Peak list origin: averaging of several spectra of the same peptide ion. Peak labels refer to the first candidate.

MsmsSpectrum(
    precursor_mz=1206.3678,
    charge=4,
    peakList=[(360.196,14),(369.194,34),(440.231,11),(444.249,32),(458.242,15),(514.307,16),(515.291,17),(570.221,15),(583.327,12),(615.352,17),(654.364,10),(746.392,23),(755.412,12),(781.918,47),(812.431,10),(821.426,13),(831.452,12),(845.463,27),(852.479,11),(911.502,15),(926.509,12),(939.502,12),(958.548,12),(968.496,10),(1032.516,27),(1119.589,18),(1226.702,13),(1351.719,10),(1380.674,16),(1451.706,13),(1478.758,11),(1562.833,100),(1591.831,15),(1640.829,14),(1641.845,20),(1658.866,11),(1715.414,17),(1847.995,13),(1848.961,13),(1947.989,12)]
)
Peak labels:
1562.833,y30-17^2
845.463,y7
746.392,y6
1641.845,y15 iso1
1119.589,y21^2
615.352,y5
514.307,y4
1380.674,b12
1591.831,b30^2
570.221,internal PGNDAD
1640.829,y15
1226.702,y23^2
1848.961,y17-18
958.548,y8
1478.758,b28^2
812.431,y15-17^2
Top hit: DYDFSISDALRPLTSSVAGFLN[Deamidated]LTGKGEILPGNDADLLVMTPELR, uncertain, 45%; DYDFSISDALRPLTSSVAGFLNLTGKGEILPGN[Deamidated]DADLLVMTPELR, outside chance, 15%
The fragments leave the site open.

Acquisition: The sample comes from Escherichia coli. Method used for fragmentation: HCD.